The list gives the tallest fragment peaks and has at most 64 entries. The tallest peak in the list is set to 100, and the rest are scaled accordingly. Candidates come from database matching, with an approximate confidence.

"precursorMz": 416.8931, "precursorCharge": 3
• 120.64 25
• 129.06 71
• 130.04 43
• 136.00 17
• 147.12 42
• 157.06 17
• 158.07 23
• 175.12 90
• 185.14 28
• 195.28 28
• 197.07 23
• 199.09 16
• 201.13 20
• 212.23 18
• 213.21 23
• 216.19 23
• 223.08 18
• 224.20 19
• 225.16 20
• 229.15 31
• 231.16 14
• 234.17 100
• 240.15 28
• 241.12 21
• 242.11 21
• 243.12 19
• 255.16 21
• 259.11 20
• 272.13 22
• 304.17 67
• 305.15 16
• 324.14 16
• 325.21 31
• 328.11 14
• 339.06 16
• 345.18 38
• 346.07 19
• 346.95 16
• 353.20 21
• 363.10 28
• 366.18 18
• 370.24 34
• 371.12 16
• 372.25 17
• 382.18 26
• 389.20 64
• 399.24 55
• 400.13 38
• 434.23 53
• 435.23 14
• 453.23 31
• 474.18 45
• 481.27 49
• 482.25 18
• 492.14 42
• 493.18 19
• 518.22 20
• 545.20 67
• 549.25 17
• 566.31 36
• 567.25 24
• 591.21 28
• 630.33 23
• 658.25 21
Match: RM[Oxidation]LQLVEESK - near certain
Chemical formula: C52H93N15O18S; Calculated monoisotopic mass: 1247.6544 Da; Mass error: +2.5 ppm; Cleavages seen: 7 of 9; From protein: Synaptosomal-associated protein 25 (Snap25, P60879); Position in protein: 31-40; Organism: Mus musculus; Measured neutral mass: 1247.657 Da
Ions assigned: 129.06: a1 or y1-H2O; 147.12: y1; 234.17: y2; 304.17: b2; 363.10: y3; 389.20: a3; 492.14: y4; 493.18: y4 isotope; 545.20: b4; 591.21: y5; 658.25: b5

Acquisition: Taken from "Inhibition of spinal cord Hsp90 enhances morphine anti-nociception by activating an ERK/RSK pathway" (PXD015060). Species sampled: Mus musculus. The study asks how inhibiting Hsp90 in the spinal cord changes mu-opioid receptor signaling and morphine pain relief in mice. For proteomics, spinal cord lysates from mice treated intrathecally with the Hsp90 inhibitor 17-AAG or with vehicle (3 mice each) were compared by label-free quantitative proteomics. Conditions of this sample: material: spinal cord lysate; extract: SDS-PAGE gel slice, in-gel trypsin digest. The peptides were measured on Orbitrap Fusion Lumos. Fragments were measured at unit resolution, so match them within 0.5 m/z.